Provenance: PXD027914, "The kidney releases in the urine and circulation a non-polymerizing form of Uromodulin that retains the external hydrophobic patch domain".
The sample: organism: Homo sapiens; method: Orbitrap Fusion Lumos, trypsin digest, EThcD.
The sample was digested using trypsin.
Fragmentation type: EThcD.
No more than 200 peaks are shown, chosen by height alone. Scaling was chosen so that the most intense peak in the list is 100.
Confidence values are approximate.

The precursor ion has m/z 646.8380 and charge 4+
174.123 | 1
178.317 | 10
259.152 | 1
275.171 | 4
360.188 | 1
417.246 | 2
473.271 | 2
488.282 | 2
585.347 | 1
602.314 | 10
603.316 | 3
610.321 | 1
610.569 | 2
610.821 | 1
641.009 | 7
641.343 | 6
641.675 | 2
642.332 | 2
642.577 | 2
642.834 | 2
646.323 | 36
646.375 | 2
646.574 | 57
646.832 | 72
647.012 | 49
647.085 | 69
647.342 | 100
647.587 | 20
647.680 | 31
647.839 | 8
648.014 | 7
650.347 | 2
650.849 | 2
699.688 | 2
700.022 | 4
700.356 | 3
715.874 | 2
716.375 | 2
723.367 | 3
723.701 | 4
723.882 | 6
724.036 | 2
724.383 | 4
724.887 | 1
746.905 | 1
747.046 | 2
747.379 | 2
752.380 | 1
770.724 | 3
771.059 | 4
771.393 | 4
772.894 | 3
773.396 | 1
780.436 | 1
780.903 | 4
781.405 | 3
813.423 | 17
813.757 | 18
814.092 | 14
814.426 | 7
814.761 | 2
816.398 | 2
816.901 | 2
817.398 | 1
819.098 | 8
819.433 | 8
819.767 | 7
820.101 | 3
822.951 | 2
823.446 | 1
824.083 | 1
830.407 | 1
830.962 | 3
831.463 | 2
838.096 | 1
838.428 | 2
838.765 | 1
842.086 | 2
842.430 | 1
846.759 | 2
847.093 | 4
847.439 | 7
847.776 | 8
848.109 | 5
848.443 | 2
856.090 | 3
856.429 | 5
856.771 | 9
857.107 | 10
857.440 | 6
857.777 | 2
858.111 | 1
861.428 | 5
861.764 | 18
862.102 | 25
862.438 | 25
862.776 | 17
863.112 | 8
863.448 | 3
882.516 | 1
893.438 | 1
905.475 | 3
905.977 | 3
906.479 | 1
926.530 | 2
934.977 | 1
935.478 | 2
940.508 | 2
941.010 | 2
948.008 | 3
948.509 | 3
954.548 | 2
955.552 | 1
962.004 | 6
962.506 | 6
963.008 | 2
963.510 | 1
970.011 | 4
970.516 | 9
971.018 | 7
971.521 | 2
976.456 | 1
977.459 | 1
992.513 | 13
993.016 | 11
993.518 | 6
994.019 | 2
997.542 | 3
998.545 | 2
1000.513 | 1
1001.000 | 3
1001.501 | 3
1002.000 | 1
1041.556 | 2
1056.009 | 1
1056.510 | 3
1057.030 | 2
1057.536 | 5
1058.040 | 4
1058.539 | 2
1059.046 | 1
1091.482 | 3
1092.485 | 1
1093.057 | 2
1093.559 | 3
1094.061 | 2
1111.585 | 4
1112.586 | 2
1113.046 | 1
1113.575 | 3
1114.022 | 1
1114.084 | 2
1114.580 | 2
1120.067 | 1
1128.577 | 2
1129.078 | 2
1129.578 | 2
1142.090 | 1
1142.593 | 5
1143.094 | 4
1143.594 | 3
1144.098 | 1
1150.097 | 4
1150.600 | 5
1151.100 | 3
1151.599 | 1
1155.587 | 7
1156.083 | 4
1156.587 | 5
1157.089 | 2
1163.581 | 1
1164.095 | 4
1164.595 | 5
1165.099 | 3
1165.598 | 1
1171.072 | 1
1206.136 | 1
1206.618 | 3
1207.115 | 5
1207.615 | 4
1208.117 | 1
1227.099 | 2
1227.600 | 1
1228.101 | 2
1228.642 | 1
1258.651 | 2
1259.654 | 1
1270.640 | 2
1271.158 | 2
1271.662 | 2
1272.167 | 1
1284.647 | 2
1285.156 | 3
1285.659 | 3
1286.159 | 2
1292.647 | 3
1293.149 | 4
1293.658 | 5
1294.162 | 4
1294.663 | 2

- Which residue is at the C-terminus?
  Q = glutamine.

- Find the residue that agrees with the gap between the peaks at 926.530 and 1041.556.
  For a gap of 115.026, the match is aspartate (D), with residue mass 115.027.

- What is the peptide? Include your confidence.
  VGEGIEKPVDNFAEEVAAQLAAAKQ
Confidence: confident, 99%
Other candidates: none

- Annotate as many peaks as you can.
  prec^4+	646.832
prec^4+ isotope	647.085
b24^3+ isotope	813.757
b24^3+	813.423
b24^3+ 2nd isotope	814.092
z19^2+	992.513
z19^2+ isotope	993.016
c6	602.314
c24^3+ isotope	819.433
c24^3+	819.098
b24^3+ 3rd isotope	814.426
c24^3+ 2nd isotope	819.767
z19^2+ 2nd isotope	993.518
y14^2+	723.882
y22^2+ isotope	1150.600
z23^2+ isotope	1207.115
c20^2+	1057.536
c23^2+ isotope	1164.595
c20^2+ isotope	1058.040
c23^2+	1164.095
y14^2+ isotope	724.383
y2	275.171
z23^2+ 2nd isotope	1207.615
y15^2+	780.903
y22^2+	1150.097
y15^2+ isotope	781.405
y22^2+ 2nd isotope	1151.100
c23^2+ 2nd isotope	1165.099
c6 isotope	603.316
z21^2+	1113.575
c19^2+	1001.000
z15^2+	772.894
c21^2+ isotope	1093.559
z23^2+	1206.618
c19^2+ isotope	1001.501
c24^3+ 3rd isotope	820.101
z20^2+	1057.030
c15^2+ isotope	816.901
y13^2+	650.347
y4	417.246
c21^2+	1093.057
c5	473.271
z19^2+ 3rd isotope	994.019
prec-17^4+ isotope	642.834
z21^2+ 2nd isotope	1114.580
y5	488.282
c22^2+ isotope	1129.078
y13^2+ isotope	650.849
c9	926.530
c15^2+	816.398
z14^2+	715.874
z10	954.548
z14^2+ isotope	716.375
c10	1041.556
c22^2+	1128.577
z13^2+	642.332
z21^2+ isotope	1114.084
prec-17^4+	642.577
c20^2+ 2nd isotope	1058.539
c22^2+ 2nd isotope	1129.578
c21^2+ 2nd isotope	1094.061
y22^2+ 3rd isotope	1151.599
c19^2+ 2nd isotope	1002.000
z16^2+	830.407
b22^2+	1120.067
c23^2+ 3rd isotope	1165.598
y14^2+ 2nd isotope	724.887
c15^2+ 2nd isotope	817.398
c2	174.123
z6	585.347
z23^2+ 3rd isotope	1208.117
z22^2+	1142.090
z15^2+ isotope	773.396
c4	360.188
z2	259.152
c20^2+ 3rd isotope	1059.046
z10+1	955.552
y12	1228.642

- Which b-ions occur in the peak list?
  b22 and b24.

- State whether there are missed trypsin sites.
  After K24; 1 in total.